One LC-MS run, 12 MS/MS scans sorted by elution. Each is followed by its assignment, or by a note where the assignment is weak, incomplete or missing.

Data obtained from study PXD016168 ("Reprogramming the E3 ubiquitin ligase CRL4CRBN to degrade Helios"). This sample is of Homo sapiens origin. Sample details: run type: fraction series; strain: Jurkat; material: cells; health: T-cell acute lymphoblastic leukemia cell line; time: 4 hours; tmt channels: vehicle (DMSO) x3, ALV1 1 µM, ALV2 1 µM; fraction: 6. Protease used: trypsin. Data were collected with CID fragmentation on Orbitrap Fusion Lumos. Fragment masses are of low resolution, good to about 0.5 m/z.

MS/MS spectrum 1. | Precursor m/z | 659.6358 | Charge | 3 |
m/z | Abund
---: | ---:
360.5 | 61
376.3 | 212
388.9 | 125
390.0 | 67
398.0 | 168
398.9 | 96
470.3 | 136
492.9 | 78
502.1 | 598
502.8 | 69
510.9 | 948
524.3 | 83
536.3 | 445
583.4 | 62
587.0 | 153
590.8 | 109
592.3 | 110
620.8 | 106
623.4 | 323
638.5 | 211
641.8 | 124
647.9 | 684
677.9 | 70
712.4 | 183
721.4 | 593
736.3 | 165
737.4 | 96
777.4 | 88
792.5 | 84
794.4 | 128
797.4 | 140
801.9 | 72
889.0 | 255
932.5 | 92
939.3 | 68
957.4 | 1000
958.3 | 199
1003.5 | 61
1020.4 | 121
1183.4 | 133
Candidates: {"[TMT6plex]-YMN[Deamidated]GTC[Carbamidomethyl]PEGNSC[Carbamidomethyl]K[TMT6plex]": 0.75}
Fragment annotation:
376.3 y1
470.3 b6-H2O(2+)
510.9 y7(2+)
524.3 b2
536.3 y2
583.4 b8-H2O(2+)
590.8 y8(2+)
592.3 b8(2+)
620.8 b9(2+)
623.4 y3
641.8 y9(2+)
677.9 b10(2+)
712.4 b11-H2O(2+)
721.4 b11(2+)
777.4 y5-NH3
792.5 b12-H2O(2+)
794.4 y5
797.4 b5
939.3 b6-H2O
957.4 b6
958.3 b6 isotope
1003.5 y7-NH3
1020.4 y7
1183.4 b8

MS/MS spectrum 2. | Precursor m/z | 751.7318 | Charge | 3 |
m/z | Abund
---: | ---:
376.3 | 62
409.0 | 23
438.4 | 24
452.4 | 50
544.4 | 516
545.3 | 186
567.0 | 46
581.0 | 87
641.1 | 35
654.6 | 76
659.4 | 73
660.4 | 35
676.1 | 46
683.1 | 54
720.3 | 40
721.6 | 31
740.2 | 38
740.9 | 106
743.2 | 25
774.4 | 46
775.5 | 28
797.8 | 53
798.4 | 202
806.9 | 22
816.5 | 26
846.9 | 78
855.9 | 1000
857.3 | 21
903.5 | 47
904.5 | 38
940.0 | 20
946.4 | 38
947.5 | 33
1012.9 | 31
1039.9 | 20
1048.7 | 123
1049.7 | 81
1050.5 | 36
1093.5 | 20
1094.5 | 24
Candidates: {"[TMT6plex]-K[TMT6plex]TQSPC[Carbamidomethyl]FGDDDPAK[TMT6plex]": 0.99}
From protein: Secernin-1 (SCRN1, Q12765) | Residues: 319-332
Fragment annotation:
376.3 y1
409.0 b3(2+)
452.4 b4(2+)
544.4 y3
545.3 y3 isotope
581.0 b6(2+)
659.4 y4
774.4 y5
775.5 y5 isotope
797.8 b10(2+)
816.5 b3
855.9 b11(2+)
903.5 b4
946.4 y7
1093.5 y8

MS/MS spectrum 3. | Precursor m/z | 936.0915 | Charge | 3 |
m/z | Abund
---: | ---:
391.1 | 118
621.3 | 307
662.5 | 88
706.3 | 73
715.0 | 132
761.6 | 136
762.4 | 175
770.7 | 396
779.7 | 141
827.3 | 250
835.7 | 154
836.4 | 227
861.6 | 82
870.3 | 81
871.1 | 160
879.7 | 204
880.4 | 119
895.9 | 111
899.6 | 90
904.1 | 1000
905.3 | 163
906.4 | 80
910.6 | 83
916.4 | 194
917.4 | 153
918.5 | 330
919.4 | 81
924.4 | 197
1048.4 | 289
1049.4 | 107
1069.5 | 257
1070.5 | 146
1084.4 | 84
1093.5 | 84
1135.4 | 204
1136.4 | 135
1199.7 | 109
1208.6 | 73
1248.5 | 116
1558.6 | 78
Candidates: {"[TMT6plex]-GPNYTSGYGTN[Deamidated]SELSNPSETESER": 0.60, "[TMT6plex]-GPN[Deamidated]YTSGYGTNSELSNPSETESER": 0.15}
Fragment annotation (first sequence):
391.1 y3
621.3 y5
706.3 b12-H2O(2+)
762.4 b5
770.7 b13-H2O(2+)
779.7 b13(2+)
827.3 b14-H2O(2+)
836.4 b14(2+)
871.1 b15-H2O(2+)
879.7 b15(2+)
916.4 y8-H2O
1048.4 y9
1049.4 y9 isotope
1069.5 b8
1070.5 b8 isotope
1084.4 b19-H2O(2+)
1093.5 b19(2+)
1135.4 y10
1136.4 y10 isotope
1199.7 b21-H2O(2+)
1208.6 b21(2+)
1248.5 y11
1558.6 b13

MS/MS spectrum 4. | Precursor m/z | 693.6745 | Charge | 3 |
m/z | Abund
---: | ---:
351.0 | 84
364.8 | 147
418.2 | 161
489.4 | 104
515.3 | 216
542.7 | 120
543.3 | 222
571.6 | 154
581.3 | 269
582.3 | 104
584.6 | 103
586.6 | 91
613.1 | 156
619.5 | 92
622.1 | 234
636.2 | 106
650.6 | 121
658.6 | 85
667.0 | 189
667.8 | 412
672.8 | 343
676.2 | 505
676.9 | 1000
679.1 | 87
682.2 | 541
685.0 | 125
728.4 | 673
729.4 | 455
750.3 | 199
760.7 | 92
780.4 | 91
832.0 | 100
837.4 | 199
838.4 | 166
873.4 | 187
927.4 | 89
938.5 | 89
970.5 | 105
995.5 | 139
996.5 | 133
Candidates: {"[TMT6plex]-VHDFPSGN[Deamidated]GTGGSFSLNR": 0.85}
From protein: E3 ubiquitin-protein ligase TRIP12 (TRIP12, Q14669) | Residues: 1236-1253
Fragment annotation:
364.8 b4(2+)
489.4 y4
542.7 b8(2+)
571.6 b9(2+)
581.3 b3
582.3 b3 isotope
584.6 y12(2+) or y17(3+)
622.1 b10(2+)
636.2 y5
650.6 b11(2+)
676.2 y14(2+)
679.1 b12(2+)
728.4 b4
750.3 y15(2+)
780.4 y7
837.4 y8
938.5 y9
995.5 y10

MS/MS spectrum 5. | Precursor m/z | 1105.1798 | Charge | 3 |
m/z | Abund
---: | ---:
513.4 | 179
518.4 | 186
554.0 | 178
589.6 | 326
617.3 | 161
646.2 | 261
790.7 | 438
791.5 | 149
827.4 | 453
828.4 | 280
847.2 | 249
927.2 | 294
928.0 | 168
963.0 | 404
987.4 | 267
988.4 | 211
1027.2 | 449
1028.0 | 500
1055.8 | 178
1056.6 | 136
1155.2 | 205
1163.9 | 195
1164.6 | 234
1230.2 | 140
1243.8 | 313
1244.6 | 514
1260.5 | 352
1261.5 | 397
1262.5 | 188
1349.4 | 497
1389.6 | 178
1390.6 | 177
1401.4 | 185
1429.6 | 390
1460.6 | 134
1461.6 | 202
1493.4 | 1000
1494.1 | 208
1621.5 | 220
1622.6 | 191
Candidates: {"[TMT6plex]-AVLPC[Carbamidomethyl]Q[Deamidated]HAALC[Carbamidomethyl]ELC[Carbamidomethyl]AEGSEC[Carbamidomethyl]PIC[Carbamidomethyl]QPGR": 0.50, "[TMT6plex]-AVLPC[Carbamidomethyl]QHAALC[Carbamidomethyl]ELC[Carbamidomethyl]AEGSEC[Carbamidomethyl]PIC[Carbamidomethyl]QPGR as its M+1 isotope": 0.30}
Fragment annotation (first sequence):
513.4 b3
617.3 y5
646.2 b10(2+)
790.7 b12(2+)
827.4 y7
828.4 y7 isotope
847.2 b13(2+)
927.2 b14(2+)
963.0 b15(2+)
987.4 y8
988.4 y8 isotope
1028.0 b16(2+)
1055.8 b17(2+)
1155.2 b19-H2O(2+)
1163.9 b19(2+)
1243.8 b20(2+)
1260.5 y11
1349.4 b22(2+)
1389.6 y12
1390.6 y12 isotope
1401.4 y24(2+)
1429.6 b23(2+)
1460.6 y13
1493.4 b24(2+)

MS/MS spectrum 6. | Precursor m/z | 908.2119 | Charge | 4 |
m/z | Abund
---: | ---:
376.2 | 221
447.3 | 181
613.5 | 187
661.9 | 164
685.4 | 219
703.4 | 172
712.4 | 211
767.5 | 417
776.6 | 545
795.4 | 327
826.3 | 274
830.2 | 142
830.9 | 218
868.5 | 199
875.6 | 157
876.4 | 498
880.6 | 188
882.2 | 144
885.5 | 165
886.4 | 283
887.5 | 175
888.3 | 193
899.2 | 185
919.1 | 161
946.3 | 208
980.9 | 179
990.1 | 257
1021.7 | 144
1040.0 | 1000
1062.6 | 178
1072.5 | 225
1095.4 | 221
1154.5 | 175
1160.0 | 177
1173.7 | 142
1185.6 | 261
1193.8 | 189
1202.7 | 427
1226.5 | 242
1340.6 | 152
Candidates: {"[TMT6plex]-EMEPLGWIHTQPNESPQLSPQ[Deamidated]DVTTHAK[TMT6plex]": 0.65, "[TMT6plex]-EMEPLGWIHTQPNESPQ[Deamidated]LSPQDVTTHAK[TMT6plex]": 0.20, "[TMT6plex]-EMEPLGWIHTQPN[Deamidated]ESPQLSPQDVTTHAK[TMT6plex]": 0.05}
From protein: Pre-mRNA-processing-splicing factor 8 (PRPF8, Q6P2Q9) | Residues: 2171-2198
Fragment annotation (first sequence):
376.2 y1
447.3 y2
661.9 b9(2+)
685.4 y4
712.4 b10(2+)
767.5 b11-H2O(2+)
776.6 b11(2+)
868.5 y6-NH3 or b6-H2O
882.2 b13(2+)
885.5 y6
886.4 b6
887.5 b6 isotope
946.3 b14(2+)
980.9 b15-H2O(2+)
990.1 b15(2+)
1040.0 y17(2+)
1072.5 b7
1154.5 y19(2+)
1185.6 b8
1193.8 b19-H2O(2+)
1202.7 b19(2+)
1226.5 y9

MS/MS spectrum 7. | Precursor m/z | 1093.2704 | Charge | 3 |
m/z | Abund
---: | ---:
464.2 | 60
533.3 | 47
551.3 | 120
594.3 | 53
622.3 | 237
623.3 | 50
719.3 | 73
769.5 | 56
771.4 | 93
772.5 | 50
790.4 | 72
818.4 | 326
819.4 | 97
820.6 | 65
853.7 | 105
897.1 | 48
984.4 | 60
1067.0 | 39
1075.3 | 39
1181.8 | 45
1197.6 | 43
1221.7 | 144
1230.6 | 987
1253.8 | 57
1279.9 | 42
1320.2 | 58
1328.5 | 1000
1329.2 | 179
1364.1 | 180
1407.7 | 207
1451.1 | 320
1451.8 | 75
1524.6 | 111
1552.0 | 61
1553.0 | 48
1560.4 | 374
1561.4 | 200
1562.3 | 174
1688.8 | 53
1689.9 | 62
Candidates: {"[TMT6plex]-FSSAPVPPNALSSSPAPNIQTGRPLVLSSR as its M+1 isotope": 0.90}
From protein: Nuclear receptor coactivator 6 (NCOA6, Q14686) | Residues: 1708-1737
Fragment annotation:
464.2 b2
533.3 b3-H2O
551.3 b3
594.3 a4
622.3 b4
623.3 b4 isotope
719.3 b5
769.5 y14(2+)
771.4 y7
772.5 y7 isotope
790.4 a6
818.4 b6
819.4 b6 isotope
853.7 y16(2+) or y25(3+)
897.1 y17(2+)
1067.0 y21-H2O(2+)
1181.8 y23(2+)
1197.6 b10
1230.6 y24(2+)
1253.8 b23(2+)
1279.9 y25(2+)
1328.5 y26(2+)
1364.1 y27(2+)
1407.7 y28(2+)
1451.1 y29(2+)
1552.0 b29(2+)
1688.8 y16-NH3
1689.9 y16-NH3 isotope

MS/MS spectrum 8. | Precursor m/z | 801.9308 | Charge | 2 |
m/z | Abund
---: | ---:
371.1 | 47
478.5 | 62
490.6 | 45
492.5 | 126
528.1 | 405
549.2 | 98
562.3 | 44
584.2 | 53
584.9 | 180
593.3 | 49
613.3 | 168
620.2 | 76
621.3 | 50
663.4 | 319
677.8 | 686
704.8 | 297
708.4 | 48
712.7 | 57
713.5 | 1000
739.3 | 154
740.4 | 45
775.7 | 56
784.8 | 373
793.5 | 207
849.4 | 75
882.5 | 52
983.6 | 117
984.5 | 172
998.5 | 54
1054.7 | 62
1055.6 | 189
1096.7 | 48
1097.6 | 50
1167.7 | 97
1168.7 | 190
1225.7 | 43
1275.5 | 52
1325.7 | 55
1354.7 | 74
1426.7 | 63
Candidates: {"[TMT6plex]-LIHFSGVALGEAC[Carbamidomethyl]": 0.99}
From protein: T-complex protein 1 subunit beta (CCT2, P78371) | Residues: 359-371
Fragment annotation:
492.5 b7(2+)
528.1 b8(2+)
549.2 y5
593.3 b3
620.2 y6
677.8 b11(2+)
740.4 b4
983.6 b7
1054.7 b8
1167.7 b9
1325.7 a11

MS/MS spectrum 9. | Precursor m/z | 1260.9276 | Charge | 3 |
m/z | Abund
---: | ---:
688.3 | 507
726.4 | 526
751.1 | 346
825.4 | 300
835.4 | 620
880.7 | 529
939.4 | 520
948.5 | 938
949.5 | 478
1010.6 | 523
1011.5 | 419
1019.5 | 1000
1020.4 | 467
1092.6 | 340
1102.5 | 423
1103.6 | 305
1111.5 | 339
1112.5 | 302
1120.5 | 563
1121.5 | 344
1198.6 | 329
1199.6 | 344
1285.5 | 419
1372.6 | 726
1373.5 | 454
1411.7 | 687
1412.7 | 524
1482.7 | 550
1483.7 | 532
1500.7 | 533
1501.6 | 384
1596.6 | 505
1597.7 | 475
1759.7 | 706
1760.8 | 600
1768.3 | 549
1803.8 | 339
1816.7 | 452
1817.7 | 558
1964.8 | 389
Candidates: {"[TMT6plex]-ITEDFIATYQANYGFSNDGASSSTANVEDVHAR as its M+1 isotope": 0.70, "[TMT6plex]-ITEDFIATYQAN[Deamidated]YGFSNDGASSSTANVEDVHAR": 0.15, "[TMT6plex]-ITEDFIATYQANYGFSN[Deamidated]DGASSSTANVEDVHAR": 0.10}
From protein: 17S U2 SnRNP complex component HTATSF1 (HTATSF1, O43719) | Residues: 63-95
Fragment annotation (first sequence):
688.3 b4
726.4 y6
751.1 y15(2+)
825.4 y7
835.4 b5
939.4 y8
948.5 b6
949.5 b6 isotope
1010.6 y9
1011.5 y9 isotope
1019.5 b7
1020.4 b7 isotope
1092.6 y21(2+)
1102.5 b8-H2O
1103.6 b8-H2O isotope
1111.5 y10
1112.5 y10 isotope
1120.5 b8
1121.5 b8 isotope
1198.6 y11
1285.5 y12
1372.6 y13
1373.5 y13 isotope
1411.7 b10
1412.7 b10 isotope
1482.7 b11
1483.7 b11 isotope
1500.7 y15
1501.6 y15 isotope
1596.6 b12
1597.7 b12 isotope
1816.7 y18
1817.7 y18 isotope

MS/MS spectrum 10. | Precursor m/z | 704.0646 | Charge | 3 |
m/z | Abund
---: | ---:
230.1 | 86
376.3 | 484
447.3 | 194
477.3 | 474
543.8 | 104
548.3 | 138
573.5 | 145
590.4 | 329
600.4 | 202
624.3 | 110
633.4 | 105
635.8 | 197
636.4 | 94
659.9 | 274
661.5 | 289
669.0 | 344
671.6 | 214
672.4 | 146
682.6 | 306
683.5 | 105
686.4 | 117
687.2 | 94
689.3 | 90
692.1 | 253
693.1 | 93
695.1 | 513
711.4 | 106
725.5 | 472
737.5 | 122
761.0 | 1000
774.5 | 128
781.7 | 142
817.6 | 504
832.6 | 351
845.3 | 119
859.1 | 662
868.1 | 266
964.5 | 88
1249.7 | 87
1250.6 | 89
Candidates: {"[TMT6plex]-YAHMIN[Deamidated]GFTALALTK[TMT6plex]": 0.75}
Fragment annotation:
376.3 y1
477.3 y2
590.4 y3
624.3 b9-H2O(2+) or y10-H2O(2+)
633.4 b9(2+) or y10(2+)
659.9 b10-H2O(2+)
661.5 y4
669.0 b10(2+)
725.5 b11(2+)
761.0 b12(2+)
774.5 y5
817.6 b13(2+)
859.1 b14-H2O(2+) or y14(2+)
868.1 b14(2+)

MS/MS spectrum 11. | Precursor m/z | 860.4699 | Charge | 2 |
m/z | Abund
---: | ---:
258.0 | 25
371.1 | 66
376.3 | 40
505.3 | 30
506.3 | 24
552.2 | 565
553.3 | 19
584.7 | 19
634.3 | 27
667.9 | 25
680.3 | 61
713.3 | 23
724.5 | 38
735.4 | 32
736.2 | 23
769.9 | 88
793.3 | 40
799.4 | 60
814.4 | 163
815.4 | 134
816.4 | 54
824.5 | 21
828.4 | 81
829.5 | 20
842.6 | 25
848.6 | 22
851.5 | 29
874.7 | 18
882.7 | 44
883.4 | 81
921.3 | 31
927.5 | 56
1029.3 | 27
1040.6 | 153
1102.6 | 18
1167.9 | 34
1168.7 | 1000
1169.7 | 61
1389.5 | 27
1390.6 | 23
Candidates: {"[TMT6plex]-AQLSGLQLQPC[Carbamidomethyl]LY": 0.90}
From protein: Ribosomal RNA-processing protein 8 (RRP8, O43159) | Residues: 441-453
Fragment annotation:
552.2 y4
553.3 y4 isotope
680.3 y5
793.3 y6
799.4 b6
851.5 p-H2O(2+)
921.3 y7
927.5 b7
1040.6 b8
1168.7 b9
1169.7 b9 isotope

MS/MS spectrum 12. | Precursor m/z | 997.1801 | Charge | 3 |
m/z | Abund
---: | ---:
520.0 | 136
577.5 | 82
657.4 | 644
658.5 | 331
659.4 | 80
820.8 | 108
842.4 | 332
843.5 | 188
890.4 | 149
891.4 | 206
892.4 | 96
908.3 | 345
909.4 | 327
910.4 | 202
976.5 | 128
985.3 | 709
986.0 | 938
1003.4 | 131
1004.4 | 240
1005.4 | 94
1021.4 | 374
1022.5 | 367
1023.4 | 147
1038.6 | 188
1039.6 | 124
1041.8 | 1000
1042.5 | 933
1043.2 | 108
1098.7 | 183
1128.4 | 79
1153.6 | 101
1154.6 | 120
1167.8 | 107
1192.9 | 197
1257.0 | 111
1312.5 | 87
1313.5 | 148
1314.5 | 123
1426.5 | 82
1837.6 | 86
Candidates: {"TEFTQGMILPTMNGESVDPVGQPALK[TMT6plex]": 0.90}
From protein: Activator of 90 kDa heat shock protein ATPase homolog 1 (AHSA1, O95433) | Residues: 157-182
Fragment annotation:
520.0 y8(2+)
577.5 y9(2+)
657.4 y4
658.5 y4 isotope
820.8 y14(2+)
842.4 y6
843.5 y6 isotope
890.4 b8-H2O
891.4 b8-NH3
892.4 b8-NH3 isotope
908.3 b8
976.5 b18(2+)
985.3 y17(2+)
1003.4 b9-H2O
1004.4 b9-NH3
1005.4 b9-NH3 isotope
1021.4 b9
1038.6 y8
1039.6 y8 isotope
1041.8 y18(2+)
1153.6 y9
1154.6 y20-H2O(2+)